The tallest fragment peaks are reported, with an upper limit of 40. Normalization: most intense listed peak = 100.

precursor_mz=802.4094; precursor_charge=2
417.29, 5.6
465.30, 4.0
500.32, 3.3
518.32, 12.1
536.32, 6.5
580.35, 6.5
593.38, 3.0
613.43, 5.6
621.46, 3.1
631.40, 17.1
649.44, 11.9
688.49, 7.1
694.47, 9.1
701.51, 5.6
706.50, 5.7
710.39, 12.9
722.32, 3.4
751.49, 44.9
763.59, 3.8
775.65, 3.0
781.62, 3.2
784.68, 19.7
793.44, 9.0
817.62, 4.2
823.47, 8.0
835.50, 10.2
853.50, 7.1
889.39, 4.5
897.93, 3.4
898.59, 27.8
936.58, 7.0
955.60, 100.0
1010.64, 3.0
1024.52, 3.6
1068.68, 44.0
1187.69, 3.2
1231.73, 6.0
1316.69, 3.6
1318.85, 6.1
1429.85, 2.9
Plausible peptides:
#1 ALTSYLGFGNYELR, probability 99%
Modified residues: none | Precursor mass error: +0.0 ppm | Explained intensity: 82% | Cleavages seen: 12 of 13 | Protein match: 4-hydroxy-tetrahydrodipicolinate synthase (dapA, A6QGU6) | Protein positions: 255-268 | Measured neutral mass: 1602.804 Da
Peak identities: y8 = 955.60, y6 = 751.49, y9 = 1068.68, y7 = 898.59, b6-H2O = 631.40, y12 2+ = 710.39, b5-H2O = 518.32, b6 = 649.44, b8-H2O = 835.50, y5 = 694.47, precursor-H2O 2+ = 793.44, b8 = 853.50, b7-H2O = 688.49, y4 = 580.35, b5 = 536.32, y11 = 1318.85, y10 = 1231.73, b7 = 706.50, y3 = 417.29, y12-H2O 2+ = 701.51, b12 = 1316.69, b10 = 1024.52, b11 = 1187.69, a6 = 621.46, b13 = 1429.85

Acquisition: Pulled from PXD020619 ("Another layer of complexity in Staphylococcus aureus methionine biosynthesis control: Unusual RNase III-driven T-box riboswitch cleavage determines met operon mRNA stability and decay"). The sample was sourced from Staphylococcus aureus subsp. aureus str. Newman. Sample details: strain: Newman; material: cells; medium: chemically defined medium without methionine; treatment: methionine addition after methionine deprivation; dose: 10 mM methionine. Protease: trypsin. Fragment m/z values are accurate only to about 0.5.